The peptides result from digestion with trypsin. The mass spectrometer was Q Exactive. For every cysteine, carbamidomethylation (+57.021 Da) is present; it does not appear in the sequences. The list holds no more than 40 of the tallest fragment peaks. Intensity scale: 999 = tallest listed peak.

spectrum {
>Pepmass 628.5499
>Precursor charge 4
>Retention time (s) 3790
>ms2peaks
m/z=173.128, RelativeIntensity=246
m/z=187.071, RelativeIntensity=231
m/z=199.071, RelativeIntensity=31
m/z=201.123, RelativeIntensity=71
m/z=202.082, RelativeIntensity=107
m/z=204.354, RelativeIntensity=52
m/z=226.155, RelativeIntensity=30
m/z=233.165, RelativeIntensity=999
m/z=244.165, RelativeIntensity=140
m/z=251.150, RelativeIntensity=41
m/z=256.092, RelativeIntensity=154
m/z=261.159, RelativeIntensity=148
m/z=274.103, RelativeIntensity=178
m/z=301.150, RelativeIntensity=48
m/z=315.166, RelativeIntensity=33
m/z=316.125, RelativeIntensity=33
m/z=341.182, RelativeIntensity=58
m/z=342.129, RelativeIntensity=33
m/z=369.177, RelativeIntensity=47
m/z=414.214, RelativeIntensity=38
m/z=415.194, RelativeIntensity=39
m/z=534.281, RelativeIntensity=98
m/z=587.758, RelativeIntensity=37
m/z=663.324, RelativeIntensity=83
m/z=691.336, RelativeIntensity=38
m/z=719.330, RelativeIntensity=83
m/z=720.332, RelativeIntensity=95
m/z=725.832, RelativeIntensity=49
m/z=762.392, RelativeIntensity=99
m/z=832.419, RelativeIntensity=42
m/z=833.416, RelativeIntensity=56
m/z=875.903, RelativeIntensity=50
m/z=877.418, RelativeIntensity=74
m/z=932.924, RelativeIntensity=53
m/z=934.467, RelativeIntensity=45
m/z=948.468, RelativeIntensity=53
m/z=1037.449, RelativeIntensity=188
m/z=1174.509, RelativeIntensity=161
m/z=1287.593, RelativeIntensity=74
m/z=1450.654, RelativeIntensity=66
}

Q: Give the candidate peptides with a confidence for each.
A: FIGESLNSNVYLHCDVEACRK
Estimated probability: 0.99
Other candidates: nothing close

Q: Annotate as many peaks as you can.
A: 173.128 -> internal SL-CO, 187.071 -> internal GE, 201.123 -> internal SL, 202.082 -> internal NS, 233.165 -> a2, 251.150 -> internal LH, 256.092 -> internal GES-H2O, 261.159 -> b2, 274.103 -> internal GES, 301.150 -> internal SNV, 315.166 -> internal SLN, 316.125 -> internal NSN, 414.214 -> internal YLH, 415.194 -> internal NSNV, 534.281 -> y4, 587.758 -> y9^2, 663.324 -> y5, 725.832 -> y11^2, 762.392 -> y6, 875.903 -> y14^2, 877.418 -> y7, 932.924 -> y15^2, 1037.449 -> y8, 1174.509 -> y9, 1287.593 -> y10, 1450.654 -> y11